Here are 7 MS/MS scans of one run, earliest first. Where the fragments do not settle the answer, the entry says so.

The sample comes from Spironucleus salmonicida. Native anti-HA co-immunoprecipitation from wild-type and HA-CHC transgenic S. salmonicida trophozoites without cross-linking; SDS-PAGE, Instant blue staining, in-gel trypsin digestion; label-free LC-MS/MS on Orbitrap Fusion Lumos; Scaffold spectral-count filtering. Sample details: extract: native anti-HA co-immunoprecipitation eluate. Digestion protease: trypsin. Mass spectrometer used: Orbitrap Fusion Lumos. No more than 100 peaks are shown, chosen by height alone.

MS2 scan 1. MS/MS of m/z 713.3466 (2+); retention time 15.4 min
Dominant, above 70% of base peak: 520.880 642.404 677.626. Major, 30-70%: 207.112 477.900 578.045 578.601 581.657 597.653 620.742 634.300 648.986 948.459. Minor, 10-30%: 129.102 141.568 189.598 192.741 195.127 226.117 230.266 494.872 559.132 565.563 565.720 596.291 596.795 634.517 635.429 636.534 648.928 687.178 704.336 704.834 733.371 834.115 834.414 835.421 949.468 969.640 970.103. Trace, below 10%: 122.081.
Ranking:
#1 SFDKNTVTEQEK | good, 90%
Modifications: none; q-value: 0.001; From protein: Vacuolar ATP synthase subunit H (SS50377_14227, V6LXY0); Residues: 9-20; Order not shown by the fragments: S1-F2, D3-K4, T8-K12
Fragment assignments:
129.102: y1-H2O
207.112: a2
596.291: y10²⁺
596.795: y10²⁺ iso1
634.300: y5
704.336: parent-H2O²⁺
704.834: parent-NH3²⁺
733.371: y6
834.414: y7
835.421: y7 iso1
948.459: y8
949.468: y8 iso1

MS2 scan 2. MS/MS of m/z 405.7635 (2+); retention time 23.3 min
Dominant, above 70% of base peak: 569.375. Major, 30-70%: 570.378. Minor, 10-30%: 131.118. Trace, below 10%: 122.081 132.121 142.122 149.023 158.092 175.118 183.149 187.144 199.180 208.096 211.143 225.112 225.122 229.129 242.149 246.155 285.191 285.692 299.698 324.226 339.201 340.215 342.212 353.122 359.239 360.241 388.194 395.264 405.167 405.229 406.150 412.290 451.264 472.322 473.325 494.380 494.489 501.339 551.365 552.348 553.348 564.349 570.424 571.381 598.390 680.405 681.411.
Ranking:
#1 LQPLLAR | tentative, 60%
#2 IQPIIAR | tentative, 40%
I/L variants: identical fragment masses.
Fragment assignments, assuming the first:
158.092: y1-NH3
175.118: y1
183.149: internal-PL-CO
211.143: internal-PL
225.122: b2-NH3
229.129: y2-NH3
242.149: b2
246.155: y2
285.191: y5²⁺
285.692: y5²⁺ iso1
324.226: internal-PLL
339.201: b3
342.212: y3-NH3
359.239: y3
360.241: y3 iso1
395.264: internal-PLLA
472.322: y4
473.325: y4 iso1
552.348: y5-NH3
553.348: y5-NH3 iso1
569.375: y5
570.378: y5 iso1
571.381: y5 iso2
680.405: y6-NH3
681.411: y6-NH3 iso1

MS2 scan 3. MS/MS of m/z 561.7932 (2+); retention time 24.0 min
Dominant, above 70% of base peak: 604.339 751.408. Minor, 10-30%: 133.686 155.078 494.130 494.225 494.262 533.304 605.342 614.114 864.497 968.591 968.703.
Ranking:
#1 EEIFATAVSR | good, 90%
Modifications: none; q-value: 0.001; From protein: Clathrin heavy chain (SS50377_14164, V6LQ88); Residues: 1779-1788; Order not shown by the fragments: T6-R10
Fragment assignments:
533.304: y5
604.339: y6
605.342: y6 iso1
751.408: y7
864.497: y8

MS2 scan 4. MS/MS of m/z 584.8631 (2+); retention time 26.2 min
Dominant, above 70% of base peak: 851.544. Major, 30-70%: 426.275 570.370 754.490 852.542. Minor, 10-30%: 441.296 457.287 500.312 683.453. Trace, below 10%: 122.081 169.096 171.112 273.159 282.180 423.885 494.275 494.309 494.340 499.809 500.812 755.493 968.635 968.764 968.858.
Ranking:
#1 AVFPAIIGRPK | firm, 99%
Modifications: none; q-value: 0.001; From protein: Actin (SS50377_15845, V6LIA4); Residues: 30-40; Order not shown by the fragments: A1-V2, G8-K11
Fragment assignments:
169.096: internal-PA
171.112: b2
282.180: internal-PAI
426.275: y8²⁺
457.287: y4
499.809: y9²⁺
570.370: y5
683.453: y6
754.490: y7
755.493: y7 iso1
851.544: y8
852.542: y8 iso1

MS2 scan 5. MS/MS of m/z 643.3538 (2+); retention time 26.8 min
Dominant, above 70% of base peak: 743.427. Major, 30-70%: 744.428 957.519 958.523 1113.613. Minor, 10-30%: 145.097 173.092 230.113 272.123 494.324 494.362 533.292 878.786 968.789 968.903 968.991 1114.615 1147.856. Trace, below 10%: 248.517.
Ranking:
#1 TAGVDVPLSELGK | good, 90%
Modifications: none; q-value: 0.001; From protein: Methionine aminopeptidase (SS50377_12390, V6LT20); Residues: 156-168; Order not shown by the fragments: T1-A2, D5-V6, P7-L8, S9-K13
Fragment assignments:
145.097: a2
173.092: b2
230.113: b3
272.123: internal-GVD
533.292: y5
743.427: y7
744.428: y7 iso1
957.519: y9
958.523: y9 iso1
1113.613: y11
1114.615: y11 iso1

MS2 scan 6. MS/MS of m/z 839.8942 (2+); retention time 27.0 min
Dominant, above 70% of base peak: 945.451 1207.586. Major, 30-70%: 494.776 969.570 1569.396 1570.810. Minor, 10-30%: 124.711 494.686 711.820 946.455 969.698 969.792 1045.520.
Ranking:
#1 ADGDIYVGNWVQGER | tentative, 60%
Fragment assignments:
945.451: y8
946.455: y8 iso1
1207.586: y10

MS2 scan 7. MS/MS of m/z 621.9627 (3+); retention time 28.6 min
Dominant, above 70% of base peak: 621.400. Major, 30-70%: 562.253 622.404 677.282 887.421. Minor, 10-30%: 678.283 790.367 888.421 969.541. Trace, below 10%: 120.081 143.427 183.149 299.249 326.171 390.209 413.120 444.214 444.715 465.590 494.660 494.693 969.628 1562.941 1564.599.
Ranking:
#1 GQSFILDESPLDGDNTR | good, 90%
Modifications: none; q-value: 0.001; Order not shown by the fragments: G1-S9, G13-D14, N15-R17
Fragment assignments:
120.081: Imm-F
326.171: internal-PLD
390.209: y3
444.214: y8²⁺
562.253: y5
677.282: y6
678.283: y6 iso1
790.367: y7
887.421: y8
888.421: y8 iso1